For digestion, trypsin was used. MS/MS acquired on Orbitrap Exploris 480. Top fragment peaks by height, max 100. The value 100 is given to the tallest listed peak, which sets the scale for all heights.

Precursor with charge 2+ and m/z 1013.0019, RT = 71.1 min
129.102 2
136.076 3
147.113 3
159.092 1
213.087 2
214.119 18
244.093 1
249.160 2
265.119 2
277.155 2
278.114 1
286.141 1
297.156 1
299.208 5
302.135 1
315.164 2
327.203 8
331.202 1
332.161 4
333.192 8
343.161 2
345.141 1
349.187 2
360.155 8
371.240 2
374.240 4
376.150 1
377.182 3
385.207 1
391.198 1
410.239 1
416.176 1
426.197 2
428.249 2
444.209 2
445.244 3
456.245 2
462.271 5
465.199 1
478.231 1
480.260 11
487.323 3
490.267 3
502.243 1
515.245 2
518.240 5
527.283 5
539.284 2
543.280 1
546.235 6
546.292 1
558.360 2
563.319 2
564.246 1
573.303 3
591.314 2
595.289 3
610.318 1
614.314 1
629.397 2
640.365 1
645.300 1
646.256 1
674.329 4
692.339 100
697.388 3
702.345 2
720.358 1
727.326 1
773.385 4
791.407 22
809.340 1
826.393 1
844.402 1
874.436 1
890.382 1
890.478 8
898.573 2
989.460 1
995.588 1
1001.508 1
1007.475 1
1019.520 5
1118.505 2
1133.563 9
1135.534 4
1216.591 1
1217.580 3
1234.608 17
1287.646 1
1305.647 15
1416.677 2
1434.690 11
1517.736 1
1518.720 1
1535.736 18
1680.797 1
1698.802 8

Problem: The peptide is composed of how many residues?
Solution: It has 18 residues.

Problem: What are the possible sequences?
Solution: GGVLYTEATNEVVPDFWK, very strong

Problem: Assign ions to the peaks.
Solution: y1-H2O at 129.10, immonium Y at 136.08, y1 at 147.11, immonium W at 159.09, internal PD at 213.09, b3 at 214.12, internal NE at 244.09, internal LY-CO at 249.16, internal YT at 265.12, internal LY at 277.16, a4 at 299.21, internal TEA at 302.14, b4 at 327.20, y2 at 333.19, internal NEV at 343.16, internal TNE at 345.14, internal PDF at 360.16, internal EATN at 416.18, internal TNEV at 444.21, a5 at 462.27, internal YTEA at 465.20, y3 at 480.26, b5 at 490.27, internal PDFW at 546.24, a6 at 563.32, b6-H2O at 573.30, b6 at 591.31, y4 at 595.29, y5-H2O at 674.33, y5 at 692.34, b7-H2O at 702.35, b7 at 720.36, b8-H2O at 773.39, b9-H2O at 874.44, y7 at 890.48, b10-NH3 at 989.46, y8-H2O at 1001.51, y8 at 1019.52, b11-NH3 at 1118.51, y9 at 1133.56, b11 at 1135.53, b12-H2O at 1216.59, b12-NH3 at 1217.58, y11-H2O at 1287.65, y11 at 1305.65, y12-H2O at 1416.68, y12 at 1434.69, y13-H2O at 1517.74, y13-NH3 at 1518.72, y13 at 1535.74, y14-H2O at 1680.80, y14 at 1698.80

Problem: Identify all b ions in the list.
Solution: b3, b4, b5, b6, b7 and b11.

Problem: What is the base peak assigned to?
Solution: The peak at m/z 692.339 comes from y5, that is, the last 5 residues (PDFWK), charge 1+.

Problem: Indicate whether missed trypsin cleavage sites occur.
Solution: It has none.